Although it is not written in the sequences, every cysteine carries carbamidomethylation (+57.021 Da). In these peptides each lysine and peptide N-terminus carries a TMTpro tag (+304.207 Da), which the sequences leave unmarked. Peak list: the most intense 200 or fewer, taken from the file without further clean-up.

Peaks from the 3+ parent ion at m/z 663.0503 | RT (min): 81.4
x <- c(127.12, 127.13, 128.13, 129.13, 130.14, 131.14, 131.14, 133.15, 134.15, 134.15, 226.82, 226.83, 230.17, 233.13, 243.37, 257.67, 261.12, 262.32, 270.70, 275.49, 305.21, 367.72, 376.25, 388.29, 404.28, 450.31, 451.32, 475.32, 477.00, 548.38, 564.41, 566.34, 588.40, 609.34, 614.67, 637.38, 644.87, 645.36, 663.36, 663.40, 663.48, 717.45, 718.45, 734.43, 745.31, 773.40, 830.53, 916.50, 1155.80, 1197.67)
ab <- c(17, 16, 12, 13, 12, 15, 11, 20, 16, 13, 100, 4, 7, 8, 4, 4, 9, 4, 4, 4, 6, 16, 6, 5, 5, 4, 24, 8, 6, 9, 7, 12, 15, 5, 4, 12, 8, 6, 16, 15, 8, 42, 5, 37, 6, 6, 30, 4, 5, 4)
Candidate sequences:
1. AVIEIPYYPADK: near certain, 99%
Theoretical neutral mass: 1986.1323 Da; Precursor error: -1.6 ppm; Protein match: KH domain-containing protein (Bd3820, Q6MGV1); Neutral mass: 1986.129 Da; Order not fixed by the main ion series: P6-Y8
Explained peaks: 451.32: y1 | 566.34: y2 | 637.38: y3 | 734.43: y4 | 367.72: y4^2 | 376.25: b1 | 475.32: b2 | 588.40: b3 | 717.45: b4 | 830.53: b5 | 233.13: internal PY-28 | 261.12: internal PY | 305.21: intact tag | 127.12: tag reporter | 127.13: tag reporter | 128.13: tag reporter | 129.13: tag reporter | 130.14: tag reporter | 131.14: tag reporter | 131.14: tag reporter | 133.15: tag reporter | 134.15: tag reporter | 134.15: tag reporter | 718.45: b4 13C

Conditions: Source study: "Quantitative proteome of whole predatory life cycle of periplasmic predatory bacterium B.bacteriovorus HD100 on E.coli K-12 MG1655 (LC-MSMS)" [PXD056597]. The biological source of the sample is Bdellovibrio bacteriovorus HD100. Experimental condition: strain: HD100 and K-12 MG1655; material: cell pellet; genotype: wild type; medium: Ca/HEPES buffer. Cleaved with trypsin. The peptides were measured on Orbitrap Fusion Lumos.